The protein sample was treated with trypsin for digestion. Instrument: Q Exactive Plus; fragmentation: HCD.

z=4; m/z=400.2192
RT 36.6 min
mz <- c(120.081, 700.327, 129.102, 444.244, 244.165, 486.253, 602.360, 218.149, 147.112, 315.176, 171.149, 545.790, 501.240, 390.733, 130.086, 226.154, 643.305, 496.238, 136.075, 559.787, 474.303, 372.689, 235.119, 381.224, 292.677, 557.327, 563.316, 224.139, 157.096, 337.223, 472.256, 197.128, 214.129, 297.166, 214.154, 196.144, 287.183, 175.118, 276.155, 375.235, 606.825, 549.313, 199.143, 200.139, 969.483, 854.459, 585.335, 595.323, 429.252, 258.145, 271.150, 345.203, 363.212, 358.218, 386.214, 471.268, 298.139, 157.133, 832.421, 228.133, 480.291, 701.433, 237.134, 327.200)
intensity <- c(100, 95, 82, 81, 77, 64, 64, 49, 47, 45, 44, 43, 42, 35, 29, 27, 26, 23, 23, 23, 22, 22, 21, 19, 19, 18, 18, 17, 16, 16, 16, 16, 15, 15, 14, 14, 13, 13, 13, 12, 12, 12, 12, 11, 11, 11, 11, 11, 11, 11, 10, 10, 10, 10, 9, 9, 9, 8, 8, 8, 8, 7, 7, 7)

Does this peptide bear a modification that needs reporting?
Nope.

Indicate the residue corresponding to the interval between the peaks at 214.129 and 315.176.
The spacing comes out at 101.047. That corresponds to threonine (T), residue mass 101.048.

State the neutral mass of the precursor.
1596.848 Da, obtained as 4 × (m/z − 1.00728).

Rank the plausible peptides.
RGTADSRINFVHPK
Match probability: 0.99
Runners-up: nothing close

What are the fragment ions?
mz,ion
147.112,y1
244.165,y2
381.224,y3
480.291,y4
549.313,y9²⁺
606.825,y10²⁺
214.129,b2
315.176,b3
386.214,b4
501.240,b5
372.689,b7²⁺
486.253,b9²⁺
559.787,b10²⁺
129.102,y1-H2O
130.086,y1-NH3
226.154,y2-H2O
363.212,y3-H2O
297.166,b3-H2O
287.183,a3
358.218,a4
471.268,int SRIN
120.081,imm. F

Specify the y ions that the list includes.
y1, y2, y3, y4, y9 and y10.